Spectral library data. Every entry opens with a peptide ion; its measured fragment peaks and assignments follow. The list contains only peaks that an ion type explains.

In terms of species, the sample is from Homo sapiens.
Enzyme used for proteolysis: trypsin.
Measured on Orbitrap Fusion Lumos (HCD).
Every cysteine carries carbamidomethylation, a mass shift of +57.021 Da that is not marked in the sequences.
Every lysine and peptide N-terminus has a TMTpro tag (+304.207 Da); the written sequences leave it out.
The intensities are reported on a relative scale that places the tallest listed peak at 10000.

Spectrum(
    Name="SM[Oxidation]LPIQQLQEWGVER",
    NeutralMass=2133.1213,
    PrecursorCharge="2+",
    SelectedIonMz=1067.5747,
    data=[
    (1035.570, 10000, "precursor-CH4SO^2"),
    (1482.768, 4153, "y12"),
    (588.368, 1288, "b3-CH4SO"),
    (652.366, 1163, "b3"),
    (646.331, 1042, "y5"),
    (392.247, 1000, "b1"),
    (475.284, 873, "b2-CH4SO"),
    (1595.851, 785, "y13"),
    (175.119, 704, "y1"),
    (1272.633, 685, "y10"),
    (1678.884, 630, "y14-CH4SO"),
    (539.282, 604, "b2"),
    (305.214, 526, "intact tag"),
    (1016.515, 518, "y8"),
    (460.251, 514, "y4"),
    (624.371, 476, "a3"),
    (903.432, 467, "y7"),
    (1144.574, 465, "y9"),
    (798.504, 382, "b5-CH4SO"),
    (862.502, 373, "b5"),
    (749.419, 361, "b4"),
    (364.251, 344, "a1"),
    (775.374, 335, "y6"),
    (1167.703, 313, "b8-CH4SO"),
    (1058.566, 309, "precursor-H2O^2"),
    (1424.802, 275, "b10-CH4SO"),
    (990.556, 273, "b6"),
    (834.509, 266, "a5"),
    (1385.717, 257, "y11"),
    (1118.620, 233, "b7"),
    (721.424, 206, "a4"),
    (1465.745, 202, "y12-NH3"),
    (629.304, 199, "y5-NH3"),
    (1896.012, 195, "b14-CH4SO"),
    (926.563, 184, "b6-CH4SO"),
    (1742.888, 183, "y14"),
    (1488.802, 183, "b10"),
    (1054.622, 176, "b7-CH4SO"),
    (1295.762, 172, "b9-CH4SO"),
    (1231.705, 157, "b8")
]
)
How sure: very likely

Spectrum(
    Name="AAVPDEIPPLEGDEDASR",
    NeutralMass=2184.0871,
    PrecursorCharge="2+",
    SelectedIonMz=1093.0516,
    data=[
    (1639.742, 10000, "y15"),
    (546.357, 9668, "b3"),
    (1185.536, 8130, "y11"),
    (447.289, 7080, "b2"),
    (1427.663, 3267, "y13"),
    (376.251, 2922, "b1"),
    (1000.563, 2781, "b7"),
    (887.479, 2542, "b6"),
    (333.188, 2336, "y3"),
    (577.257, 2262, "y5"),
    (749.305, 1846, "y7"),
    (518.362, 1813, "a3"),
    (758.437, 1499, "b5"),
    (1298.621, 1309, "y12"),
    (1809.848, 1082, "y17"),
    (1738.811, 1036, "y16"),
    (1088.484, 957, "y10"),
    (1409.654, 875, "y13-H2O"),
    (1168.512, 875, "y11-NH3"),
    (448.215, 673, "y4"),
    (348.256, 587, "a1"),
    (305.214, 566, "intact tag"),
    (175.119, 506, "y1"),
    (1167.525, 505, "y11-H2O"),
    (972.568, 468, "a7"),
    (419.293, 459, "a2"),
    (1084.053, 369, "precursor-H2O^2"),
    (1621.731, 362, "y15-H2O"),
    (609.288, 361, "internal-PPLEGD"),
    (878.348, 357, "y8"),
    (342.129, 355, "internal-PDE"),
    (437.239, 339, "internal-EIPP"),
    (593.273, 309, "y11^2"),
    (1542.696, 306, "y14"),
    (991.433, 269, "y9"),
    (859.485, 259, "a6")
]
)
How sure: near certain

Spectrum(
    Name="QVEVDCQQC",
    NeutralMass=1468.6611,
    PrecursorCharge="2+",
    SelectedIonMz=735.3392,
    data=[
    (661.384, 10000, "b3"),
    (875.479, 7266, "b5"),
    (289.096, 4744, "y2-H2O"),
    (760.453, 4480, "b4"),
    (433.274, 4128, "b1"),
    (179.048, 4021, "y1"),
    (532.342, 3787, "b2"),
    (290.080, 3459, "y2-NH3"),
    (1035.509, 1908, "b6"),
    (276.065, 1295, "internal-DC"),
    (1163.567, 1252, "b7"),
    (1007.514, 1245, "a6"),
    (307.107, 1227, "y2"),
    (417.155, 1135, "y3-H2O"),
    (633.390, 821, "a3"),
    (732.458, 815, "a4"),
    (404.123, 610, "internal-DCQ"),
    (1135.572, 559, "a7"),
    (418.139, 559, "y3-NH3"),
    (504.347, 558, "a2"),
    (257.124, 548, "internal-QQ"),
    (405.279, 493, "a1"),
    (215.103, 491, "internal-VD"),
    (305.214, 408, "intact tag"),
    (857.468, 394, "b5-H2O"),
    (742.442, 334, "b4-H2O"),
    (578.170, 263, "y4-NH3"),
    (229.118, 253, "internal-VE"),
    (248.070, 247, "internal-DC-CO"),
    (1291.627, 233, "b8"),
    (375.133, 226, "internal-VDC"),
    (503.192, 177, "internal-VDCQ"),
    (858.457, 169, "b5-NH3"),
    (515.315, 143, "b2-NH3"),
    (532.182, 143, "internal-DCQQ"),
    (1145.555, 131, "b7-H2O")
]
)
How sure: near certain

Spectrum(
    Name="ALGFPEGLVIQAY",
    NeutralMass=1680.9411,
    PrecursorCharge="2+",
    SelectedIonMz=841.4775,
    data=[
    (693.426, 10000, "b4"),
    (977.545, 5435, "b7 13C"),
    (976.542, 4651, "b7"),
    (284.124, 4285, "internal-PEG"),
    (1089.625, 2128, "b8"),
    (546.357, 1904, "b3"),
    (182.081, 1290, "y1"),
    (363.166, 1273, "y3-H2O"),
    (489.336, 1254, "b2"),
    (665.431, 1171, "a4"),
    (1188.694, 1046, "b9"),
    (376.252, 972, "b1"),
    (919.521, 762, "b6"),
    (397.208, 728, "internal-PEGL"),
    (313.187, 569, "internal-IQA"),
    (1061.629, 477, "a8"),
    (120.081, 392, "imm F"),
    (136.076, 376, "imm Y"),
    (496.277, 363, "internal-PEGLV"),
    (381.177, 327, "y3"),
    (341.218, 296, "internal-VIQ"),
    (348.256, 279, "a1"),
    (364.150, 243, "y3-NH3"),
    (1301.781, 182, "b10"),
    (270.181, 172, "internal-GLV"),
    (1160.702, 158, "a9"),
    (412.255, 155, "internal-VIQA"),
    (609.360, 101, "internal-PEGLVI")
]
)
How sure: near certain